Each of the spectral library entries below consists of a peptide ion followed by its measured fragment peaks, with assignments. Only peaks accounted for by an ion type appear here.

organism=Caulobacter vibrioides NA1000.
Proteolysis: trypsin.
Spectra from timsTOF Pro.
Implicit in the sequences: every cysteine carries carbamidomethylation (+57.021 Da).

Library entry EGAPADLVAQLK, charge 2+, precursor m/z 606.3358
954.563 [100] "y(9)"
786.472 [26] "y(7)"
857.513 [20] "y(8)"
558.361 [18] "y(5)"
459.292 [17] "y(4)"
284.123 [12] "int(PAD)"
671.445 [12] "y(6)"
397.207 [8] "int(PADL)"
1025.598 [7] "y(10)"
523.214 [6] "b(6)-H2O"
496.275 [6] "int(PADLV)"
513.301 [5] "y(10)++"
567.312 [4] "int(PADLVA)"
337.150 [3] "b(4)-H2O"
388.255 [3] "y(3)"
636.298 [2] "b(7)-H2O"
399.221 [2] "int(ADLV)"
1082.618 [2] "y(11)"
355.162 [2] "b(4)"
260.198 [2] "y(2)"
370.243 [2] "y(3)-H2O"
299.171 [2] "int(VAQ)"
408.192 [2] "b(5)-H2O"
442.266 [2] "y(4)-NH3"
240.096 [2] "b(3)-H2O"
Chance of being right: 99%

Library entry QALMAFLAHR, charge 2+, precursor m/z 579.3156
714.404 [100] "y(6)"
845.444 [53] "y(7)"
643.368 [51] "y(5)"
570.309 [37] "precursor-H2O++"
496.298 [36] "y(4)"
958.527 [28] "y(8)"
383.213 [26] "y(3)"
313.185 [20] "b(3)"
296.160 [11] "b(3)-NH3"
295.174 [10] "b(3)-H2O"
427.203 [10] "b(4)-NH3"
285.192 [6] "a(3)"
312.177 [6] "y(2)"
426.218 [5] "b(4)-H2O"
697.383 [5] "y(6)-NH3"
497.254 [4] "b(5)-H2O"
828.442 [3] "b(8)-H2O"
479.775 [3] "y(8)++"
295.152 [3] "y(2)-NH3"
626.341 [3] "y(5)-NH3"
1029.568 [3] "y(9)"
662.327 [3] "b(6)"
423.226 [3] "y(7)++"
316.166 [2] "int(ALM)"
332.194 [2] "int(AFL)"
322.185 [2] "y(5)++"
829.419 [2] "b(8)-NH3"
645.299 [2] "b(6)-NH3"
366.188 [2] "y(3)-NH3"
444.231 [2] "b(4)"
757.408 [2] "b(7)-H2O"
828.420 [2] "y(7)-NH3"
479.270 [2] "y(4)-NH3"
387.206 [2] "int(ALMA)"
245.131 [1] "int(LM)"
471.250 [1] "y(8)-NH3++"
Chance of being right: 99%

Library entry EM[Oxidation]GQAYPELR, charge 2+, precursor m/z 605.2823
514.299 [100] "y(4)"
933.478 [47] "y(8)"
748.400 [45] "y(6)"
677.360 [45] "y(5)"
515.193 [31] "b(5)-H2O"
444.158 [19] "b(4)-H2O"
259.074 [13] "b(2)-H2O"
916.458 [9] "y(8)-NH3"
288.200 [9] "y(2)"
333.122 [9] "int(M[Oxidation]GQ)"
876.449 [4] "y(7)"
469.205 [3] "b(5)-CH4SO"
497.271 [3] "y(4)-NH3"
417.247 [2] "y(3)"
316.093 [2] "b(3)-H2O"
Chance of being right: 99%